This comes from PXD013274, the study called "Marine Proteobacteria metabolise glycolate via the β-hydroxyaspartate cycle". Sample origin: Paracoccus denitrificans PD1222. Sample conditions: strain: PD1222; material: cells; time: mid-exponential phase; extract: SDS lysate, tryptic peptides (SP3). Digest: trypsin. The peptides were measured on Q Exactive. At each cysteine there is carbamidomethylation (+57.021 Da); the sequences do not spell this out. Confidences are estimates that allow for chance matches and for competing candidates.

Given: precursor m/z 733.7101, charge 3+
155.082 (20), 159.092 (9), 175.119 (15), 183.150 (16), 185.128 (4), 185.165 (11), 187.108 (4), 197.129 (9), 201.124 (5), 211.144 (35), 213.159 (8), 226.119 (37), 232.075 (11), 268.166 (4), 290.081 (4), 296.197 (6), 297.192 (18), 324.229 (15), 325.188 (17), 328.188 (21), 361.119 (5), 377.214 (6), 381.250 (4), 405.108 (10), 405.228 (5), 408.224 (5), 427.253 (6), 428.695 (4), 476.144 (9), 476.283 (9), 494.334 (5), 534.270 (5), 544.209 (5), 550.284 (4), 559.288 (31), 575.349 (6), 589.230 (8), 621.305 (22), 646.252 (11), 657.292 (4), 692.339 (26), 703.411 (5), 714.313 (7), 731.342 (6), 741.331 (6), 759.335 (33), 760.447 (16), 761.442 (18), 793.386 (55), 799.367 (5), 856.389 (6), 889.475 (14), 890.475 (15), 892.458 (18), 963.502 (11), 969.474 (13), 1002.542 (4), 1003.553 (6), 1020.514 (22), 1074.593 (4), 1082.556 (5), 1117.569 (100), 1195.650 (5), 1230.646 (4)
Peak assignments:
| m/z | ion |
|---|---|
| 175.12 | y1 +R |
| 405.23 | y3 +VM |
| 534.27 | y4 +E |
| 621.31 | y5 +S |
| 692.34 | y6 +A |
| 793.39 | y7 +T |
| 892.46 | y8 +V |
| 963.50 | y9 +A |
| 1020.51 | y10 +G |
| 1117.57 | y11 +P |
| 559.29 | y11²⁺ |
| 1230.65 | y12 +L |
| 232.08 | b2 +AC |
| 361.12 | b3 +E |
| 476.14 | b4 +D |
| 589.23 | b5 +I |
| 646.25 | b6 +G |
| 759.34 | b7 +L |
| 856.39 | b8 +P |
| 969.47 | b9 +L |
| 1082.56 | b10 +L |
| 550.28 | y11-H2O²⁺ |
| 741.33 | b7-H2O |
| 731.34 | a7 |
| 155.08 | internal PG |
| 183.15 | internal LP-CO |
| 201.12 | internal VT |
| 211.14 | internal LP |
| 226.12 | internal PGA |
| 268.17 | internal GLP |
| 290.08 | internal CE |
| 324.23 | internal LPL |
| 325.19 | internal PGAV |
| 381.25 | internal IGLP |
| 405.11 | internal CED |
Call: ACEDIGLPLLPGAVTASEVMR
Certainty: 99%
Theoretical neutral mass: 2198.1075 Da; Error: +0.4 ppm; Share of listed intensity explained: 71%; Bond coverage: 18 of 20; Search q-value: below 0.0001; Protein: 2-dehydro-3-deoxy-phosphogluconate aldolase (Pden_1245, A1B1F6); Protein's organism: Paracoccus denitrificans; Order taken from the database: A1-C2, V19-M20
Likely also present: LVDVPVVWSQALEGGAVVTTR (3+, m/z 732.74): b2 213.16, b3 328.19, y3 377.21, b4 427.25, y4 476.28, y5 575.35, y7 703.41, y9 889.48